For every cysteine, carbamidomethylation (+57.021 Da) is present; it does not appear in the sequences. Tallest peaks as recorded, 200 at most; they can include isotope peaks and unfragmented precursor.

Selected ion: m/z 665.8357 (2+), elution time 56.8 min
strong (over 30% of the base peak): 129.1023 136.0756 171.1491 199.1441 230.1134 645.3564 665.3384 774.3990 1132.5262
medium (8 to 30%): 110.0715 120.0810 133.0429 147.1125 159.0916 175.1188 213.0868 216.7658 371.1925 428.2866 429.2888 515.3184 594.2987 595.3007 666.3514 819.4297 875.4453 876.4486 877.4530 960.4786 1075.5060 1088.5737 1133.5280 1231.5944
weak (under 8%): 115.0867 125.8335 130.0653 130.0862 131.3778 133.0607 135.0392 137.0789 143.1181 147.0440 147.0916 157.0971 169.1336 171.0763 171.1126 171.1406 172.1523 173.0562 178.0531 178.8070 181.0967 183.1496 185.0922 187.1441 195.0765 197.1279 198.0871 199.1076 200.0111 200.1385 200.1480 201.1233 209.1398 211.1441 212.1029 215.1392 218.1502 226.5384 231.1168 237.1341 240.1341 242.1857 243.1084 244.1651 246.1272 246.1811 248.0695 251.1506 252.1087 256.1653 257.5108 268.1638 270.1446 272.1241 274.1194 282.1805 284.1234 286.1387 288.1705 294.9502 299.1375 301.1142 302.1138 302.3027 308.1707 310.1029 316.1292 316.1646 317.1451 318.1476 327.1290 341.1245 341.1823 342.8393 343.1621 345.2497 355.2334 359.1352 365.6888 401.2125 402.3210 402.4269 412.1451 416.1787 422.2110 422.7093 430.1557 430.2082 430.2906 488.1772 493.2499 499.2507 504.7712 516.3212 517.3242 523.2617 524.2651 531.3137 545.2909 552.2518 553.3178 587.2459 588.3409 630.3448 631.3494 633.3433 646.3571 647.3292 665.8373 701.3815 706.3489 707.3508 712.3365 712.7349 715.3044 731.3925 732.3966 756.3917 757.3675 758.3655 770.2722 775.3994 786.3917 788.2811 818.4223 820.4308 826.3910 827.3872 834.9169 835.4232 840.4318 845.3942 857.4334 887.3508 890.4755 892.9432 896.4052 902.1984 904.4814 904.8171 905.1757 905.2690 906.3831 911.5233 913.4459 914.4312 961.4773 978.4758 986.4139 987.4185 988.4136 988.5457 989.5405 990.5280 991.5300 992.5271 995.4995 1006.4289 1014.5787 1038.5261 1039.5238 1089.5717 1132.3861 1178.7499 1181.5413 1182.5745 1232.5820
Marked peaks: 147.1125: y(1) +K, 246.1811: y(2) +V, 345.2497: y(3) +V, 531.3137: y(5) +GE, 588.3409: y(6) +G, 645.3564: y(7) +G, 774.3990: y(8) +E, 960.4786: y(9) +W, 1075.5060: y(10) +D, 1132.5262: y(11) +G, 1231.5944: y(12) +V, 199.1441: b(2) +VV, 256.1653: b(3) +G, 371.1925: b(4) +D, 986.4139: b(10), 129.1023: y(1)-H2O, 130.0862: y(1)-NH3, 756.3917: y(8)-H2O, 757.3675: y(8)-NH3, 171.1491: a(2), 665.8373: prec 2+, 157.0971: internal-VG, 173.0562: internal-GD, 272.1241: internal-VGD, 274.1194: internal-DW-CO, 286.1387: internal-GEV, 301.1142: internal-EGGG, 302.1138: internal-DW, 316.1292: internal-WE, 343.1621: internal-GGEV, 359.1352: internal-GDW, 488.1772: internal-GDWE, 159.0916: imm W, 172.1523: a(2) isotope, 200.1480: b(2) isotope, 646.3571: y(7) isotope, 758.3655: y(8)-NH3 isotope, 775.3994: y(8) isotope, 961.4773: y(9) isotope, 987.4185: b(10) isotope, 988.4136: b(10) 2nd isotope, 1133.5280: y(11) isotope
ID: VVGDWEGGGEVVK - 0.99
Modified residues: none
Molecular formula: C59H91N15O20
Calculated monoisotopic mass: 1329.6565 Da
Organism: Phaffia rhodozyma
Observed mass: 1329.657 Da
Order not shown by the fragments: G9-E10
Likely also present: GIHNTAYSCLGSTDSPLAK, 3+, precursor 664.66. Ions: 171.1126: b(2), 218.1502: y(2), 308.1707: b(3), 422.2110: b(4), 428.2866: y(4), 515.3184: y(5), 523.2617: b(5), 594.2987: b(6), 630.3448: y(6), 731.3925: y(7), 818.4223: y(8), 875.4453: y(9)

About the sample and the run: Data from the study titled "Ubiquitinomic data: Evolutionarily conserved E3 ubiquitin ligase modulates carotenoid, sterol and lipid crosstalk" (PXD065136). This one is from Phaffia rhodozyma. Experimental condition: strain: CBS 6938; genotype: wild type; material: cells; time: 12 h culture; extract: K-ε-GG ubiquitin remnant peptide enrichment. Proteins were cut into peptides with trypsin. Tandem mass spectra were obtained on Q Exactive HF-X by means of HCD fragmentation.